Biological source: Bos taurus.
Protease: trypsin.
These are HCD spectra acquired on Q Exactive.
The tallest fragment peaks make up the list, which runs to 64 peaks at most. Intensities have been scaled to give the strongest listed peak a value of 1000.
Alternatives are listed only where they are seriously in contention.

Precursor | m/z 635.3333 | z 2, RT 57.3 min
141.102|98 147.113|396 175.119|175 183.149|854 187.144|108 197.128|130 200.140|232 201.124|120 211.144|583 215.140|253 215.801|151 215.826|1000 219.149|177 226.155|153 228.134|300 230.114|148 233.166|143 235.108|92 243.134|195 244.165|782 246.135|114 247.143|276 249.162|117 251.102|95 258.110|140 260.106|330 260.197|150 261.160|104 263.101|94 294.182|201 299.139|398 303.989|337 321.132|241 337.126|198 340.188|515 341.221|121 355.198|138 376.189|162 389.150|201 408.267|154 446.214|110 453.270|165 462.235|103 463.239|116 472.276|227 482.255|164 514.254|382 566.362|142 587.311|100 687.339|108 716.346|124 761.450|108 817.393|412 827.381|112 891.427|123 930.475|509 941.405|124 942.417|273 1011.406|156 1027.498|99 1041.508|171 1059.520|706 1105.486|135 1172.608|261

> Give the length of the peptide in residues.
Length: 11 residues.

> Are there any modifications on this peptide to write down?
Nope.

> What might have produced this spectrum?
- PLELTEDVEPK | confident

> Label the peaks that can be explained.
147.113 y1
244.165 y2
472.276 y4
716.346 y6
817.393 y7
930.475 y8
1059.520 y9
1172.608 y10
211.144 b2
340.188 b3
453.270 b4
226.155 y2-H2O
355.198 y3-H2O
1041.508 y9-H2O
183.149 a2